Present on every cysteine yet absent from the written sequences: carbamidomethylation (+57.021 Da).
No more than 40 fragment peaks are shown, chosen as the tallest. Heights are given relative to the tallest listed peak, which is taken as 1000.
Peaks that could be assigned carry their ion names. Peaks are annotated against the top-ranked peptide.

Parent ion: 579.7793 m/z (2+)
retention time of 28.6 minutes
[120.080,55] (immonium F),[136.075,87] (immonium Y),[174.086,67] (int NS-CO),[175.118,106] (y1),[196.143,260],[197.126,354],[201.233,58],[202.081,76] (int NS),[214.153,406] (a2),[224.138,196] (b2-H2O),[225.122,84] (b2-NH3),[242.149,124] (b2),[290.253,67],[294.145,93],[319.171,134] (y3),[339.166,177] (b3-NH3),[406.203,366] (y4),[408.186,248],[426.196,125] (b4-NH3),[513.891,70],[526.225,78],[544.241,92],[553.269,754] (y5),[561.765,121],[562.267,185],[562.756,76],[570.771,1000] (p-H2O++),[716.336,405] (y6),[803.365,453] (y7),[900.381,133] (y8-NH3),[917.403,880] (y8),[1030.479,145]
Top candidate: QLNSYFSGSR (99%)
Modifications: none
Molecular formula: C50H75N15O17
Calculated mass: 1157.5465 Da
Mass error: -2.1 ppm
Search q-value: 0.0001
Protein: CTP synthase (ctps-1, A0A8S4QD99)
Protein's organism: Caenorhabditis elegans
Observed mass: 1157.544 Da

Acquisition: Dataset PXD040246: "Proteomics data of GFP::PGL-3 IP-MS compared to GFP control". The sample was prepared from Caenorhabditis elegans. Cleavage enzyme: trypsin. Peptides were fragmented with HCD and the spectra were recorded on Orbitrap Exploris 480.